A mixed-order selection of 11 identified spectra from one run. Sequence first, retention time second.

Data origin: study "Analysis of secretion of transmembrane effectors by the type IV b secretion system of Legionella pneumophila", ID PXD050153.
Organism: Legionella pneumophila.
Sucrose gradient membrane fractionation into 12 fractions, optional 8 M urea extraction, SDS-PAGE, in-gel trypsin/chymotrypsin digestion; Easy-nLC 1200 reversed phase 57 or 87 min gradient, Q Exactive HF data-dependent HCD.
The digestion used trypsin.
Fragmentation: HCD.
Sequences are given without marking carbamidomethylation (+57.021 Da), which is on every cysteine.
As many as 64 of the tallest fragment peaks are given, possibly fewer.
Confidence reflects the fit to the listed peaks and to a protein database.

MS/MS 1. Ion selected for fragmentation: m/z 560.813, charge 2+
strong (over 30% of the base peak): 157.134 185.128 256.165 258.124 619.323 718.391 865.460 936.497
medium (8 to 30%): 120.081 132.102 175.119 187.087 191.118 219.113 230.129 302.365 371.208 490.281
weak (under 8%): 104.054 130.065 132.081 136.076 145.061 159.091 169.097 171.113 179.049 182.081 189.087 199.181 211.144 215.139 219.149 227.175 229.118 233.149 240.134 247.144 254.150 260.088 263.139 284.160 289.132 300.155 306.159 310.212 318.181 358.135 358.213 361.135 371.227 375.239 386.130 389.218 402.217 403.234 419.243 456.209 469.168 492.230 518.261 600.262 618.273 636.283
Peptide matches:
1. AIAFVEALMR, 0.99
Peak labels: 157.134 (a2), 936.497 (y8), 185.128 (b2), 718.391 (y6), 619.323 (y5), 865.460 (y7), 256.165 (b3), 490.281 (y4), 191.118 (internal-AF-28), 219.113 (internal-AF), 120.081 (immonium F), 175.119 (y1), 219.149 (internal-FV-28), 306.159 (y2), 375.239 (a4), 419.243 (y3), 318.181 (internal-AFV), 403.234 (b4), 104.054 (immonium M), 247.144 (internal-FV), 289.132 (y2-17), 300.155 (internal-VEA), 402.217 (y3-17), 229.118 (internal-VE)
RT (min): 46.1

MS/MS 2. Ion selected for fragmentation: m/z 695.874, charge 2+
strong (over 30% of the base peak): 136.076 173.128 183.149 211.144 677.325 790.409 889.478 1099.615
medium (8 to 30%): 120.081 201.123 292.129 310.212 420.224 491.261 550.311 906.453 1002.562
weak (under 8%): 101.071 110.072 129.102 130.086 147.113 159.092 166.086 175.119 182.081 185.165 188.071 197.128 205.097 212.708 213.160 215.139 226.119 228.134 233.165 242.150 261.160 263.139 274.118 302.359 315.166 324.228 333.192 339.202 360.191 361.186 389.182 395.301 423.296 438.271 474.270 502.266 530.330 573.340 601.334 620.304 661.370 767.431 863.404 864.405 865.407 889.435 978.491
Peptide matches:
1. AGYPIVLGEASWK, 0.99
Peak labels: 136.076 (immonium Y), 183.149 (internal-PI-28), 889.478 (y8), 211.144 (internal-PI), 677.325 (y6), 790.409 (y7), 1099.615 (y10), 310.212 (internal-PIV), 550.311 (y10^2), 1002.562 (y9), 491.261 (y4), 420.224 (y3), 292.129 (b3), 147.113 (y1), 333.192 (y2), 129.102 (y1-18), 389.182 (b4), 423.296 (internal-PIVL), 101.071 (a2), 474.270 (a5), 159.092 (immonium W), 573.340 (a6), 620.304 (y5), 130.086 (y1-17), 502.266 (b5), 601.334 (b6), 185.165 (internal-IV-28), 361.186 (a4), 213.160 (internal-IV), 274.118 (b3-18)
RT (min): 37.3

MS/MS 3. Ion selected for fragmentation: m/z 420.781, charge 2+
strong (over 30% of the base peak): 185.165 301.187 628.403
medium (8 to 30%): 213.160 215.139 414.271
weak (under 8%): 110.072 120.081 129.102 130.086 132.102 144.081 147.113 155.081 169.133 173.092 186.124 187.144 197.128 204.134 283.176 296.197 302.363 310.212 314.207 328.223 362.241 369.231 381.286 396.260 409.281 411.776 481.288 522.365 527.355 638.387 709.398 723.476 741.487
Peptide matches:
1. VLTLLPGK, 0.99
Peak labels: 301.187 (y3), 185.165 (a2), 628.403 (y6), 213.160 (b2), 414.271 (y4), 215.139 (internal-LT), 741.487 (y7), 187.144 (internal-LT-28), 283.176 (y3-18), 204.134 (y2), 147.113 (y1), 527.355 (y5), 362.241 (y7-18^2), 129.102 (y1-18), 310.212 (internal-LTL-18), 328.223 (internal-LTL), 723.476 (y7-18), 314.207 (b3), 296.197 (b3-18), 197.128 (internal-LT-18), 411.776 (p-18^2), 130.086 (y1-17), 186.124 (y2-18), 396.260 (y4-18), 522.365 (b5-18), 409.281 (b4-18), 155.081 (internal-PG)
RT (min): 28.1

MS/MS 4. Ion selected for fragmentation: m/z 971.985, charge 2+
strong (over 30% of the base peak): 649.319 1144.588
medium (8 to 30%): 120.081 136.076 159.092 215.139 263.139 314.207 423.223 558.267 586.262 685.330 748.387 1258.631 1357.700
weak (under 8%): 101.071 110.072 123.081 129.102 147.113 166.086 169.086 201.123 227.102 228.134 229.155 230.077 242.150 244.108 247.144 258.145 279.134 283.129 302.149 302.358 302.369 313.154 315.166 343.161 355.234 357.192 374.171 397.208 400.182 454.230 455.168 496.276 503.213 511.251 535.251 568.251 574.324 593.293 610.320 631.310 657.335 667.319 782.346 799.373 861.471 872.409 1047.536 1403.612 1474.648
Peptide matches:
1. GGDLGWVNPGELVPEFEK, 0.99
Peak labels: 649.319 (y5), 1144.588 (y10), 1258.631 (y11), 586.262 (b6), 120.081 (immonium F), 1357.700 (y12), 685.330 (b7), 423.223 (y3), 159.092 (immonium W), 558.267 (a6), 748.387 (y6), 230.077 (b3), 400.182 (b5), 244.108 (internal-GW), 503.213 (internal-PEFE), 496.276 (internal-PGELV), 397.208 (internal-PGEL), 1047.536 (y9), 357.192 (internal-LGW), 861.471 (y7), 657.335 (a7), 227.102 (internal-PE), 631.310 (y5-18), 129.102 (y1-18), 782.346 (b8-17), 799.373 (b8), 315.166 (a4), 343.161 (b4), 147.113 (y1), 258.145 (y2-18), 667.319 (b7-18), 568.251 (b6-18), 374.171 (internal-PEF)
RT (min): 48.7

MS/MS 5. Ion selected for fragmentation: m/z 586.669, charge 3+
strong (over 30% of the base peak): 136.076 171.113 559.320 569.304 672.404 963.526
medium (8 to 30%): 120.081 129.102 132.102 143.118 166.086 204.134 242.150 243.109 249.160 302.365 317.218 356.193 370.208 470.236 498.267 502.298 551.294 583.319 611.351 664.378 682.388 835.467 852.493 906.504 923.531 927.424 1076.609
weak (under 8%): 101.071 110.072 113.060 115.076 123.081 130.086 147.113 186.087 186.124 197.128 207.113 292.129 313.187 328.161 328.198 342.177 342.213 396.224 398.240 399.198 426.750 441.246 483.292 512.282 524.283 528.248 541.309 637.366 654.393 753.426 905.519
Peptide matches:
1. VAAAGAGALLGAYLGGQIGK, 0.99
Peak labels: 559.320 (y6), 136.076 (immonium Y), 672.404 (y7), 963.526 (y10), 171.113 (b2), 569.304 (b8), 835.467 (y8), 682.388 (b9), 204.134 (y2), 242.150 (b3), 143.118 (a2), 243.109 (internal-GGQ), 502.298 (y5), 317.218 (y3), 1076.609 (y11), 356.193 (internal-LGGQ), 852.493 (b11), 923.531 (b12), 129.102 (y1-18), 498.267 (b7), 906.504 (y9), 370.208 (b5), 664.378 (b9-18), 551.294 (b8-18), 292.129 (internal-GAY), 101.071 (immonium Q), 313.187 (b4), 441.246 (b6), 541.309 (a8), 147.113 (y1), 342.213 (a5), 186.124 (y2-18), 905.519 (b12-18), 654.393 (a9), 186.087 (internal-GQ), 130.086 (y1-17)
RT (min): 45.9

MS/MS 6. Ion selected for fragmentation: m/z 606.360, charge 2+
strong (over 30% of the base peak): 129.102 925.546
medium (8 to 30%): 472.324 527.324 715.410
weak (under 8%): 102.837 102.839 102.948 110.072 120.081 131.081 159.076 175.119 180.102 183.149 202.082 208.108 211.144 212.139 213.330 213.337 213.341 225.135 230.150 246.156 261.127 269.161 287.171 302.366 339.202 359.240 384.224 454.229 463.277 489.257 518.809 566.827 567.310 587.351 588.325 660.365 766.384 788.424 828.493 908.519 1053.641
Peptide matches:
1. GTKPLQDLIAR, 0.99
Peak labels: 925.546 (y8), 527.324 (y9^2), 715.410 (y6), 472.324 (y4), 463.277 (y8^2), 828.493 (y7), 269.161 (b3-18), 175.119 (y1), 587.351 (y5), 183.149 (internal-PL-28), 230.150 (internal-TK), 211.144 (internal-PL), 131.081 (a2), 159.076 (b2), 246.156 (y2), 287.171 (b3), 1053.641 (y9), 908.519 (y8-17), 454.229 (internal-PLQD), 359.240 (y3), 339.202 (internal-PLQ), 567.310 (internal-PLQDL), 384.224 (b4), 518.809 (y9-17^2), 212.139 (internal-TK-18)
RT (min): 23.3

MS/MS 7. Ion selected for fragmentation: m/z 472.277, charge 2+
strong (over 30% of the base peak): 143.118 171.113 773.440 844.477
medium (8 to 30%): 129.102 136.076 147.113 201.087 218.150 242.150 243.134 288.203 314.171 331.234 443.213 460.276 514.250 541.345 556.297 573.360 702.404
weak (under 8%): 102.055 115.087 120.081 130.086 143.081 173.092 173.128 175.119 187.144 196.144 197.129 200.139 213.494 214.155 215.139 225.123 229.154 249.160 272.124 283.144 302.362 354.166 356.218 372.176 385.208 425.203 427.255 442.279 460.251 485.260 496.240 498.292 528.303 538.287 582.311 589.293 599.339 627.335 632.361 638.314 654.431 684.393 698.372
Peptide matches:
1. VAAELELAK, 0.99
Peak labels: 773.440 (y7), 143.118 (a2), 171.113 (b2), 844.477 (y8), 573.360 (y5), 702.404 (y6), 331.234 (y3), 443.213 (internal-AELE), 218.150 (y2), 201.087 (internal-AE), 460.276 (y4), 147.113 (y1), 243.134 (internal-EL), 129.102 (y1-18), 314.171 (internal-AEL), 242.150 (b3), 173.092 (internal-AE-28), 143.081 (internal-AA), 356.218 (internal-LEL), 115.087 (internal-AA-28), 272.124 (internal-AAE), 130.086 (y1-17), 385.208 (internal-AAEL), 372.176 (internal-ELE), 214.155 (a3), 684.393 (y6-18), 102.055 (immonium E), 215.139 (internal-EL-28), 200.139 (y2-18), 485.260 (internal-ELEL), 427.255 (internal-LELA), 225.123 (internal-EL-18), 354.166 (internal-ELE-18)
RT (min): 21.0

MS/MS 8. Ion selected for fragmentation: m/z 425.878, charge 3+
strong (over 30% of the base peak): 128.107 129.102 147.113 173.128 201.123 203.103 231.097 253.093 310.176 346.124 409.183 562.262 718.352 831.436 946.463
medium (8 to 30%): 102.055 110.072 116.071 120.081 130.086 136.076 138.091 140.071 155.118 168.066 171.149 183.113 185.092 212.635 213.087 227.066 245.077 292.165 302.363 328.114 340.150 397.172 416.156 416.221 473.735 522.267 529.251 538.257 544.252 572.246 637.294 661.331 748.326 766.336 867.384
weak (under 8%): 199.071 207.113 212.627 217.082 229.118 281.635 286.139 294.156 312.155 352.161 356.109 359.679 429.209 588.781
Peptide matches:
1. VTEDLGVHDYK, 0.99
Peak labels: 310.176 (y2), 718.352 (y6), 203.103 (internal-TE-28), 173.128 (a2), 946.463 (y8), 562.262 (y4), 346.124 (internal-TED), 201.123 (b2), 129.102 (y1-18), 147.113 (y1), 231.097 (internal-TE), 253.093 (internal-HD), 831.436 (y7), 409.183 (internal-GVHD), 245.077 (internal-ED), 110.072 (immonium H), 136.076 (immonium Y), 130.086 (y1-17), 661.331 (y5), 529.251 (y9-18^2), 416.221 (y7^2), 213.087 (internal-TE-18), 227.066 (internal-ED-18), 544.252 (y4-18), 102.055 (immonium E), 473.735 (y8^2), 183.113 (b2-18), 416.156 (internal-HDY), 328.114 (internal-TED-18), 292.165 (y2-18), 538.257 (y9^2), 217.082 (internal-ED-28), 286.139 (internal-DLG), 588.781 (y10^2), 352.161 (internal-VHD), 359.679 (y6^2), 281.635 (y4^2), 312.155 (b3-18), 294.156 (internal-GVH), 229.118 (internal-DL)
RT (min): 15.3

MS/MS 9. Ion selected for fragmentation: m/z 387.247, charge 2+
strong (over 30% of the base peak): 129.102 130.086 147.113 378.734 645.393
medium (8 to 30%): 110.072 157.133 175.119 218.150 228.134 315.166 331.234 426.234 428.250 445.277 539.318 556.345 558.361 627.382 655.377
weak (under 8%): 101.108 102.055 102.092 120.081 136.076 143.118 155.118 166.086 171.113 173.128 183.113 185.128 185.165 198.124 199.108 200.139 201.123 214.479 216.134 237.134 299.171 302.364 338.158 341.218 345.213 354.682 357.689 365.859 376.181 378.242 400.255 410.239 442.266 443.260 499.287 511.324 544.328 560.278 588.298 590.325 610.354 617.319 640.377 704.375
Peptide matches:
1. KSINLAK, 0.99
Peak labels: 129.102 (y1-18), 645.393 (y6), 147.113 (y1), 130.086 (y1-17), 378.734 (p-17^2), 558.361 (y5), 315.166 (internal-SIN), 218.150 (y2), 428.250 (y4-17), 426.234 (b4-17), 445.277 (y4), 157.133 (internal-LA-28), 539.318 (b5-17), 228.134 (internal-IN), 627.382 (b6), 556.345 (b5), 331.234 (y3), 199.108 (b2-17), 200.139 (y2-18), 201.123 (y2-17), 299.171 (internal-NLA), 443.260 (b4), 216.134 (b2), 341.218 (internal-INL), 101.108 (a1), 610.354 (b6-17), 185.128 (internal-LA), 378.242 (p-18^2), 198.124 (b2-18)
RT (min): 8.8

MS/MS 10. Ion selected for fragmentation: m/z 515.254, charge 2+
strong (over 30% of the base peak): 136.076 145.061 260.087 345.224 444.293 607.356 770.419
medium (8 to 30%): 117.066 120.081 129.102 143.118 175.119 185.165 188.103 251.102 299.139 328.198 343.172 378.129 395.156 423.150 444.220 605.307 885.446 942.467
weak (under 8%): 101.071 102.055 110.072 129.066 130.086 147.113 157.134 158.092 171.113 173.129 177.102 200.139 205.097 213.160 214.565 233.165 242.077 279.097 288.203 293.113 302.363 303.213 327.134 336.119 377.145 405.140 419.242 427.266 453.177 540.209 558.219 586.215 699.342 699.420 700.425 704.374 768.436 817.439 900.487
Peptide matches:
1. SGDYYVGLR, 0.99
Peak labels: 607.356 (y5), 444.293 (y4), 260.087 (b3), 136.076 (immonium Y), 770.419 (y6), 345.224 (y3), 145.061 (b2), 175.119 (y1), 885.446 (y7), 251.102 (internal-DY-28), 117.066 (a2), 395.156 (a4), 299.139 (internal-YY-28), 942.467 (y8), 143.118 (internal-GL-28), 328.198 (y3-17), 423.150 (b4), 327.134 (internal-YY), 279.097 (internal-DY), 158.092 (y1-17), 427.266 (y4-17), 288.203 (y2), 242.077 (b3-18), 171.113 (internal-GL), 586.215 (b5), 558.219 (a5), 405.140 (b4-18), 336.119 (internal-GDY)
RT (min): 22.2

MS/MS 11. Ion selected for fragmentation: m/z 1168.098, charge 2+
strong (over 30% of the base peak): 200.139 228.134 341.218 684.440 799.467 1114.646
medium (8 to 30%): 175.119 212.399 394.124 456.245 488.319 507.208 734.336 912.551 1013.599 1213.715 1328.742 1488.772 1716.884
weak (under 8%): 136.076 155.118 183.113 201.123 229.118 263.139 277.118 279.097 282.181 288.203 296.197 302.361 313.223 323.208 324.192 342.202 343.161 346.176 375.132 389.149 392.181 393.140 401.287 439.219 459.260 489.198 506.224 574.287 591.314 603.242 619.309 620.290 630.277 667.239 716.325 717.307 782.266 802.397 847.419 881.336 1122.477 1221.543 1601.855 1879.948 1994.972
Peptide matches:
1. NLIDYDICDVTTIDPVSLLR, 0.99
Peak labels: 684.440 (y6), 228.134 (b2), 799.467 (y7), 1114.646 (y10), 200.139 (a2), 341.218 (b3), 1488.772 (y13), 1013.599 (y9), 734.336 (b6), 456.245 (b4), 1328.742 (y12), 507.208 (internal-IDYD), 912.551 (y8), 488.319 (y4), 175.119 (y1), 1213.715 (y11), 394.124 (internal-DYD), 1716.884 (y15), 1601.855 (y14), 847.419 (b7), 1994.972 (y17), 229.118 (internal-ID), 288.203 (y2), 619.309 (b5), 439.219 (b4-17), 183.113 (internal-VT-18), 136.076 (immonium Y), 342.202 (internal-LID), 392.181 (internal-IDY), 401.287 (y3), 389.149 (internal-DIC), 201.123 (internal-VT), 279.097 (internal-DY), 716.325 (b6-18), 313.223 (a3), 591.314 (a5), 1221.543 (b10), 1879.948 (y16), 324.192 (b3-17), 717.307 (b6-17), 1122.477 (b9), 375.132 (internal-CDV), 323.208 (b3-18)
RT (min): 50.3